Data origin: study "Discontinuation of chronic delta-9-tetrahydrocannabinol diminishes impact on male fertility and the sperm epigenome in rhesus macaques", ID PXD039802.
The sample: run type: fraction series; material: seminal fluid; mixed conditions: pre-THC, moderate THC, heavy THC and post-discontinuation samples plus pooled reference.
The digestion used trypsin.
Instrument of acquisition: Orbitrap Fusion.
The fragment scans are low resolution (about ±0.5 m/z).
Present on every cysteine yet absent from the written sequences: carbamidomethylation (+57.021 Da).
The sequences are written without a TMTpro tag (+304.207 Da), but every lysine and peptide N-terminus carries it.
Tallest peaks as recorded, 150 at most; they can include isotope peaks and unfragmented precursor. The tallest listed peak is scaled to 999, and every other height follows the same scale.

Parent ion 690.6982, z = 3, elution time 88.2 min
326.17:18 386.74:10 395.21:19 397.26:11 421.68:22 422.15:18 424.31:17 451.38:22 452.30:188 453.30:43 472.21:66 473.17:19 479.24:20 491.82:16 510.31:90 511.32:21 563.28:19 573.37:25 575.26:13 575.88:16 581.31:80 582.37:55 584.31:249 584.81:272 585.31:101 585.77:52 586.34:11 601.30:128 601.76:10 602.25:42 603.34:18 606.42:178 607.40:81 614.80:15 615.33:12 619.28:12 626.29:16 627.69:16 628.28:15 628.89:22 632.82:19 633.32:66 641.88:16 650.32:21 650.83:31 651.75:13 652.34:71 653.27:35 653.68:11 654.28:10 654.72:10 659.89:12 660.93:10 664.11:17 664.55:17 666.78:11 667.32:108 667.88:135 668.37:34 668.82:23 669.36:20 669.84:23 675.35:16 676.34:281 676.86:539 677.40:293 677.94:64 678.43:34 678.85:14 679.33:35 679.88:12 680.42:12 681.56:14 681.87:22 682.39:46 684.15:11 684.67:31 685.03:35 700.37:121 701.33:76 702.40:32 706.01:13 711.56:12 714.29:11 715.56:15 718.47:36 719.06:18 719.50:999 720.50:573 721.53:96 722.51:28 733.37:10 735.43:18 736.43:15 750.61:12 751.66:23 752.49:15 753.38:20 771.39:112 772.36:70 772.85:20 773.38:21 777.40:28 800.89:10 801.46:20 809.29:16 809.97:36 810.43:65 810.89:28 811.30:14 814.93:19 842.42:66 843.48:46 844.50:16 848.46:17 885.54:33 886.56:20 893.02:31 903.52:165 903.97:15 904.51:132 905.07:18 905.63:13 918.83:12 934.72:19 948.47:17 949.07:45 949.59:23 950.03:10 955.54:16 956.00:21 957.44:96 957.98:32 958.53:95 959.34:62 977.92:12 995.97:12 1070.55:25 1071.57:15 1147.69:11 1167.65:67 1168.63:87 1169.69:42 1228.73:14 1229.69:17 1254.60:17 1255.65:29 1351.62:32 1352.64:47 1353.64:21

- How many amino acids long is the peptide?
  The peptide has 16 residues.

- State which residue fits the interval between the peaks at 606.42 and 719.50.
  Gap: 113.08 | Match: leucine or isoleucine (L/I) | Residue mass: 113.08

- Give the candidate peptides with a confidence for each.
  - FPGIPSPLDAAVECHR (0.99)

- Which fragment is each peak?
  y_3 at 472.21, y_4 at 601.30, y_5 at 700.37, y_6 at 771.39, y_7 at 842.42, y_8 at 957.44, y_9 at 1070.55, y_10 at 1167.65, y_12 at 1351.62, y_12(2+) at 676.34, y_15(2+) at 809.97, b_1 at 452.30, b_3 at 606.42, b_4 at 719.50, b_6 at 903.52, y_5-H2O at 682.39, y_6-H2O at 753.38, y_12-H2O(2+) at 667.32, b_6-H2O at 885.54, y_10(2+) or y_4-NH3 at 584.31, b_1 iso1 at 453.30, y_3 iso1 at 473.17, b_3 iso1 at 607.40, b_4 iso1 at 720.50, y_6 iso1 at 772.36, y_7 iso1 at 843.48, b_6-H2O iso1 at 886.56, y_9 iso1 at 1071.57

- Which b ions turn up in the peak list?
  b1, b3, b4 and b6.